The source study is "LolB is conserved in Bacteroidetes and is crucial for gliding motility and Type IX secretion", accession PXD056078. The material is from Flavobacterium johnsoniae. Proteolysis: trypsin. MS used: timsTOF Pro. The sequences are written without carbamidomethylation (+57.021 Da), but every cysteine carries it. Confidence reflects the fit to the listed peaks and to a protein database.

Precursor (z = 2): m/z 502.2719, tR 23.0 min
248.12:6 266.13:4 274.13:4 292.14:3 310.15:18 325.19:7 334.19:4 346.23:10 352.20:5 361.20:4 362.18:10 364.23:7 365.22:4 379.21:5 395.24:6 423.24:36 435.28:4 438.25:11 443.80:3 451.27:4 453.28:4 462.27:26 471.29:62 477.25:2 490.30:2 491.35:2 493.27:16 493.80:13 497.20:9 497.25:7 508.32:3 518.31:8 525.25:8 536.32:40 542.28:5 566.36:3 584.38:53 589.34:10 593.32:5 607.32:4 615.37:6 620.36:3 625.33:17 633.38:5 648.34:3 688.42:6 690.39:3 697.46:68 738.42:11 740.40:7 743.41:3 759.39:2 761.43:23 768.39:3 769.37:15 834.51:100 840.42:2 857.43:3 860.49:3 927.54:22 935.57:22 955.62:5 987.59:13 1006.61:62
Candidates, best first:
1. QHIYPFAK (99%)
Molecular formula: C49H70N12O11 | Monoisotopic mass: 1002.5287 Da | Mass error: +0.5 ppm | Matched intensity: 15% | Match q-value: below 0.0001
What each peak is: 266.13 -> b2, 361.20 -> b3-H2O, 362.18 -> b3-NH3, 365.22 -> y3, 379.21 -> b3, 462.27 -> y4, 493.27 -> precursor-H2O^2, 525.25 -> b4-NH3, 542.28 -> b4, 625.33 -> y5, 738.42 -> y6, 768.39 -> b6-H2O, 769.37 -> b6-NH3, 857.43 -> b7